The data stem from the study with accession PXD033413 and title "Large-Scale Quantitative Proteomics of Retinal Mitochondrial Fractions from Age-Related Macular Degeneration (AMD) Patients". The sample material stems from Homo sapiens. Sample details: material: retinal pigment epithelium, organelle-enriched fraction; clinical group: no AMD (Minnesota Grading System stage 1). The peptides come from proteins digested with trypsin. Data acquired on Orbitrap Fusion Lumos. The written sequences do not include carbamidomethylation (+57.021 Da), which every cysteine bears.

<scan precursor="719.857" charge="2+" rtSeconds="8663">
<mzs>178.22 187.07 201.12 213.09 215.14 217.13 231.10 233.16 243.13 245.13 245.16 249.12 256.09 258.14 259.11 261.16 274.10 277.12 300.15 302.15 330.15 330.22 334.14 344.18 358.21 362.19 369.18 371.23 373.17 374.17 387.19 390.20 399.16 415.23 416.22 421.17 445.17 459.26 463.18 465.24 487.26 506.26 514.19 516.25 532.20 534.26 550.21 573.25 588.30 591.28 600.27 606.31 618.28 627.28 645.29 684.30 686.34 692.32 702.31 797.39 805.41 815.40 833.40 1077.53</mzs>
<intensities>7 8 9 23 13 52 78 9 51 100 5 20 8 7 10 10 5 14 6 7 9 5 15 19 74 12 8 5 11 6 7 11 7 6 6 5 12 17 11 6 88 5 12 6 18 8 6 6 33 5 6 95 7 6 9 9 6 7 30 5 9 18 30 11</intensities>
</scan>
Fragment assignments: y2-18 231.10, a2 249.12, int ADS-18 256.09, int SLG 258.14, b2-18 259.11, int ADS 274.10, b2 277.12, b3-18 330.15, int FAD 334.14, y3-18 344.18, int IPF 358.21, y3 362.19, int SLGI 371.23, int DSLG 373.17, int ADSL 387.19, int FLE 390.20, int GIPF 415.23, int FADS 421.17, b4-18 445.17, b4 463.18, int PFLE 487.26, b5-18 532.20, b5 550.21, y5-18 588.30, y5 606.31, b6-18 645.29, b7-18 702.31, a8 805.41, b8-18 815.40, b8 833.40, b10 1077.53
Proposed sequence: EFADSLGIPFLET
Confidence in the match: 90%
Alternatives: -
PTMs: none
Explained intensity: 61%
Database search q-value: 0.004
Measured neutral mass: 1437.699 Da
Peptide ends: one end was not made by the enzyme
Order taken from the database: E1-F2, A3-D4, L6-I8, P9-F10, L11-T13